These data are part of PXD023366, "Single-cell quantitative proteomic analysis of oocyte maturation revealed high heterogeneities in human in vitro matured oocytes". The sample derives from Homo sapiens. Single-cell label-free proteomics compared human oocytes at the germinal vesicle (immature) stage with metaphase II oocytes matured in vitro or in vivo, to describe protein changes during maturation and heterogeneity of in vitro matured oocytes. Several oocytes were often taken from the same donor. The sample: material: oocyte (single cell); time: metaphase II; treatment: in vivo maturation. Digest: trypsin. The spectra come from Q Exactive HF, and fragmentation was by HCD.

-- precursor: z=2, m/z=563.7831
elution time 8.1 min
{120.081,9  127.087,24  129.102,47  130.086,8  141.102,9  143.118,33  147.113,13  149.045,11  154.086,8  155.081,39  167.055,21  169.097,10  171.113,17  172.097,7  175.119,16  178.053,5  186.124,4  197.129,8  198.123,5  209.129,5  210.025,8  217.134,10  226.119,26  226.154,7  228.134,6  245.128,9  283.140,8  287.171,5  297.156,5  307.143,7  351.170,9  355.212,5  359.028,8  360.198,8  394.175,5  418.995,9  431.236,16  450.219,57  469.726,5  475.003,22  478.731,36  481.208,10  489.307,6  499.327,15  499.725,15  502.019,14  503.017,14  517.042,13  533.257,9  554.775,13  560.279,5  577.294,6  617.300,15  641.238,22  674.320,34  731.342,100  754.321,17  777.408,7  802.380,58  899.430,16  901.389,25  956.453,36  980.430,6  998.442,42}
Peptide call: AVGPAGGGEAGQR
Confidence: firm
Modified residues: none; Elemental formula: C45H75N17O17; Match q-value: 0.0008; Protein match: Amyloid-beta A4 precursor protein-binding family A member 1 (APBA1, Q02410); Residues: 325-337; Order taken from the database: A1-V2, G11-Q12
Peak annotations: y1 (175.119), y3 (360.198), y4 (431.236), y5 (560.279), y6 (617.300), y7 (674.320), y8 (731.342), y9 (802.380), y10 (899.430), y10^2 (450.219), y11 (956.453), y11^2 (478.731), b2 (171.113), b3 (228.134), y11-H2O^2 (469.726), a2 (143.118), p-H2O^2 (554.775), int. GP-CO (127.087), int. PA-CO (141.102), int. GP (155.081), int. PA (169.097), int. GPA (226.119), int. GPAG (283.140)